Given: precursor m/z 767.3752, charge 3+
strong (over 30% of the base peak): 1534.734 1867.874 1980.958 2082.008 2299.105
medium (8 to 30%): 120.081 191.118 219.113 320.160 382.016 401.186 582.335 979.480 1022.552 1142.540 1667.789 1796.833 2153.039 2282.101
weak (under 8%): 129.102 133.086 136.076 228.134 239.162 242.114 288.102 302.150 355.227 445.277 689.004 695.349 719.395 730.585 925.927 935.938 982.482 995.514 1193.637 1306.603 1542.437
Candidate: FATLAELVQYYMEHHGQLK, carrying a sodium ion in place of a proton (+21.982 Da) at an undetermined site (confidence 90%)
Taxon: Homo sapiens
Observed mass: 2299.104 Da
Peak identities:
* 2082.008 = y17
* 1867.874 = y15
* 1980.958 = y16
* 2153.039 = y18
* 120.081 = Imm-F
* 191.118 = a2
* 219.113 = b2
* 1796.833 = y14
* 582.335 = y5
* 320.160 = b3
* 1142.540 = y9
* 979.480 = y8
* 719.395 = y6
* 136.076 = Imm-Y
* 228.134 = internal VQ
* 302.150 = b3-H2O
* 129.102 = y1-H2O
* 995.514 = b9
* 445.277 = y4
* 925.927 = y15-NH3²⁺

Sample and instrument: Sample organism: Homo sapiens. The sample was digested using trypsin. The peptides were measured on Orbitrap Fusion Lumos. Note that fragments of known charge are reported as if singly charged.